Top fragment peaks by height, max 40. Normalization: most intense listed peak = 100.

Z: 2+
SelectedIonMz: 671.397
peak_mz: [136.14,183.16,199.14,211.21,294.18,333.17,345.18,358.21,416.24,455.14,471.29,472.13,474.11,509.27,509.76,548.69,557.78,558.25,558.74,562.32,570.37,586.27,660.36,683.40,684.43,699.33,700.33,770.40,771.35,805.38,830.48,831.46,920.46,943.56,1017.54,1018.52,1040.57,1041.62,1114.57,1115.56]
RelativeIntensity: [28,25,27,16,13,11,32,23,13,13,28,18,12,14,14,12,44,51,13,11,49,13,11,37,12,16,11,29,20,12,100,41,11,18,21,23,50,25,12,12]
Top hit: LSTPIFIVAQPR (99%)
Mods: none
Monoisotopic mass: 1340.7816 Da
Intensity explained: 44%
From protein: Sulfotransferase (Tery_3131, Q10ZR3)
Location: 87-98
Order taken from the database: L1-T3, A9-R12
Peak annotations:
183.16,b2-H2O
416.24,y7²⁺
471.29,y4
562.32,y10-H2O²⁺
570.37,y5
683.40,y6
684.43,y6 M+1
830.48,y7
831.46,y7 M+1
943.56,y8
1040.57,y9
1041.62,y9 M+1

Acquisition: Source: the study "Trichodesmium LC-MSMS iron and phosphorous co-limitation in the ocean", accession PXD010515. Species: Trichodesmium erythraeum IMS101. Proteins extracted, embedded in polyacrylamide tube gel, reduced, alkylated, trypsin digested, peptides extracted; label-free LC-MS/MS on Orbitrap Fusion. Experimental condition: strain: IMS101. The proteins had been digested by trypsin. The instrument was Orbitrap Fusion. The fragment scans are low resolution (about ±0.5 m/z).